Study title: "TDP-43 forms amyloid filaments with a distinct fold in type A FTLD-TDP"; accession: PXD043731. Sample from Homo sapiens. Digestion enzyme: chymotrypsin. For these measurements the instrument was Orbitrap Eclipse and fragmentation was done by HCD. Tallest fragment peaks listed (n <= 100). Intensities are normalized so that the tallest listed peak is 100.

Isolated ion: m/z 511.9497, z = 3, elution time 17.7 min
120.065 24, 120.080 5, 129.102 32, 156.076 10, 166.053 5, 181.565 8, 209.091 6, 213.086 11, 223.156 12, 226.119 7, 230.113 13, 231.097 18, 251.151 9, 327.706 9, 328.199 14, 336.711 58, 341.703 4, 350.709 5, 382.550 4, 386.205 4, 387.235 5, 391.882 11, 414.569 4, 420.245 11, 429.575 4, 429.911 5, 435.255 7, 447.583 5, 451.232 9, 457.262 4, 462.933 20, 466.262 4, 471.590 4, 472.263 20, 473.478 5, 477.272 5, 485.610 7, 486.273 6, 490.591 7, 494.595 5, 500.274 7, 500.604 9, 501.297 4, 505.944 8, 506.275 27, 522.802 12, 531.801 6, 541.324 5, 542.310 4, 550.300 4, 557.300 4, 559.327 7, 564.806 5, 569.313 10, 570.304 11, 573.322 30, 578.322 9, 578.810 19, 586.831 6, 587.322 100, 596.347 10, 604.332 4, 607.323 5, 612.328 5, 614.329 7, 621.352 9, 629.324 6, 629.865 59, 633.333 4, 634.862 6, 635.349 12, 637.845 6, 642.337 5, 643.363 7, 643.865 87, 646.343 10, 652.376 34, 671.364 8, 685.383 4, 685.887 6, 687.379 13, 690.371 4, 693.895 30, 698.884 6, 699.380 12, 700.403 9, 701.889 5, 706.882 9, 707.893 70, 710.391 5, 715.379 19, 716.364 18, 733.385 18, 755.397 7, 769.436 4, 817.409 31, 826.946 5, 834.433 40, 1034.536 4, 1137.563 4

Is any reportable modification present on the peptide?
No modification to report.

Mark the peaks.
y1 120.065, y5 646.343, y6 733.385, y7 834.433, y12^2+ 710.391, b4 486.273, b5 587.322, b6 700.403, b6^2+ 350.709, b9^2+ 522.802, b11^2+ 643.865, b12^2+ 707.893, y2-H2O 230.113, y2-NH3 231.097, y5-NH3 629.324, y6-H2O 715.379, y6-NH3 716.364, y7-NH3 817.409, y11-NH3^2+ 637.845, y12-NH3^2+ 701.889, b2-NH3 226.119, b5-H2O 569.313, b5-NH3 570.304, b6-H2O^2+ 341.703, b10-H2O^2+ 578.322, b10-NH3^2+ 578.810, b11-H2O^2+ 634.862, b11-NH3^2+ 635.349, b12-H2O^2+ 698.884, b12-NH3^2+ 699.380, a5 559.327, parent-H2O^3+ 505.944, parent-NH3^3+ 506.275

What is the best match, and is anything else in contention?
NKRSTITSREIQT
Certainty: 0.99

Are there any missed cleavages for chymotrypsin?
No.

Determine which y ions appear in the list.
y1, y5, y6, y7 and y12.

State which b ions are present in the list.
b4, b5, b6, b9, b11 and b12.

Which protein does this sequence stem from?
Histone H2B type 1-D (H2BC5, P58876), residues 85 to 97 (not unique: other genes encoding it, 12).